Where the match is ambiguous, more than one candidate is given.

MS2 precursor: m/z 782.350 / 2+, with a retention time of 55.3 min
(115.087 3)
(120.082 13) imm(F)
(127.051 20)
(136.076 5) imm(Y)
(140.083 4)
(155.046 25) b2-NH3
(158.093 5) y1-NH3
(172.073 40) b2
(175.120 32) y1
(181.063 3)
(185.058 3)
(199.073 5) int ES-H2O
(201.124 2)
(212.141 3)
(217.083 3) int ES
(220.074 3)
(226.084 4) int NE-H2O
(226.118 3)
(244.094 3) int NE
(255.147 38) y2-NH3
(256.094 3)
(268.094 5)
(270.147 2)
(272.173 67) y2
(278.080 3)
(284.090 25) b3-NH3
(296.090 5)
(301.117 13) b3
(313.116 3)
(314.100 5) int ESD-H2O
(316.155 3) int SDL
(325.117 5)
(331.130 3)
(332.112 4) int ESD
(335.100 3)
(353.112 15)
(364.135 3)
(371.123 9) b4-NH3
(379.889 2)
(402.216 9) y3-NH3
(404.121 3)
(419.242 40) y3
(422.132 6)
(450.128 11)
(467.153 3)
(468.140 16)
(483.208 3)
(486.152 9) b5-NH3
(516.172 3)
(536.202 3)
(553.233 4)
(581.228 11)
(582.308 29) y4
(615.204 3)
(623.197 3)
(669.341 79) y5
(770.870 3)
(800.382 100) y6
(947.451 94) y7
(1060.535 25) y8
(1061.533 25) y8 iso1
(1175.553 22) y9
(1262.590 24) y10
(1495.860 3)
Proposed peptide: GNESDLFMSYFPR with an M+1 precursor - very likely
Chemical formula: C70H99N17O22S; Calculated mass: 1561.6871 Da; Precursor neutral mass: 1562.685 Da (M+1 peak)

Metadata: The specimen is from Homo sapiens. Ions fragmented via HCD.